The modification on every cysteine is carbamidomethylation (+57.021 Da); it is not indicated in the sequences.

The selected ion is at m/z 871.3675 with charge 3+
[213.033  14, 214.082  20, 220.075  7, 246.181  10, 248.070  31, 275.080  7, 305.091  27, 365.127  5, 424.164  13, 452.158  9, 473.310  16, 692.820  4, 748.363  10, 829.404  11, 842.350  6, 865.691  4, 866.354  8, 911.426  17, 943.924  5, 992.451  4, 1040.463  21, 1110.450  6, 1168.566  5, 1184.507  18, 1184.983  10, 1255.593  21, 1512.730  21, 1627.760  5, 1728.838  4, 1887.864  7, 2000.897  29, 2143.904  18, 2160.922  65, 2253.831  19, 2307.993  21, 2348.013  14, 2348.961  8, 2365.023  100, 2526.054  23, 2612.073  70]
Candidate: SCGFCNCVDKESKEYCDNLVK (firm)
PTMs: only the fixed ones
Chemical formula: C106H166N30O39S4
Error: -0.2 ppm
Explained intensity: 82%
Species: Nematostella vectensis
Identified fragments:
2365.02 → y19
2612.07 → precursor
2160.92 → y17
248.07 → b2
2000.90 → y16
305.09 → b3
1040.46 → y8
2307.99 → y18
1255.59 → y10
1512.73 → y12
2253.83 → b18
2143.90 → y17-17
911.43 → y7
473.31 → y4
2348.01 → y19-17
424.16 → a4
246.18 → y2
748.36 → y6
452.16 → b4
220.08 → a2
275.08 → int CN
842.35 → y20^3+
943.92 → y15^2+
365.13 → int CGF
1627.76 → y13
1168.57 → y9
692.82 → y11^2+
865.69 → precursor-17^3+
992.45 → y16-17^2+

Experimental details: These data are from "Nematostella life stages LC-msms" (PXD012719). The sample originates from Nematostella vectensis. Digestion protease: trypsin. Instrument for these spectra: Q Exactive. Note that fragments of known charge are reported as if singly charged.